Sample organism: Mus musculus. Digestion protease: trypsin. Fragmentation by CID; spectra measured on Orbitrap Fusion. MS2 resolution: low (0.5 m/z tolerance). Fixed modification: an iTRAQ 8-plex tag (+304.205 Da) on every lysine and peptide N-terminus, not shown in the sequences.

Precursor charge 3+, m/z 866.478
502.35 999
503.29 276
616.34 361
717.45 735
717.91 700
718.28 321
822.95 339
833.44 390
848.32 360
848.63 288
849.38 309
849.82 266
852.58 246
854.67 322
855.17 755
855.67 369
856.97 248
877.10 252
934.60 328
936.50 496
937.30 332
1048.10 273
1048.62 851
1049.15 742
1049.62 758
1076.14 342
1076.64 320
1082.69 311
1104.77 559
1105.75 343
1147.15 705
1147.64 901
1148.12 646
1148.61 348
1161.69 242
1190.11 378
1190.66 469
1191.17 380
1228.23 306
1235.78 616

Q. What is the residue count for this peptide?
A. Peptide length = 18 residues.

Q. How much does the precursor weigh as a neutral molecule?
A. It comes to 2596.412 Da, via (m/z − 1.00728) × 3.

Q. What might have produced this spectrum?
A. EANMEGIVTIMGLKPETR
Chance of being right: 99%
Alternative assignments: none

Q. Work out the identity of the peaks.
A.
  502.35 y4
  503.29 y4+i
  934.60 y5
  936.50 b6
  1048.62 b14(2+)
  1082.69 y17(2+)
  1104.77 y7
  1105.75 y7+i
  1161.69 b16(2+)
  1235.78 y8

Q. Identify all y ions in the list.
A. y4, y5, y7, y8 and y17.

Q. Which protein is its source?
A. Neural cell adhesion molecule 1 (Ncam1, P13595), residues 555 to 572.

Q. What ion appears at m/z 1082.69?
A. m/z 1082.69 is y17(2+): the last 17 residues (ANMEGIVTIMGLKPETR), charge 2+.

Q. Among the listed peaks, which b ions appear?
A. b6, b14 and b16.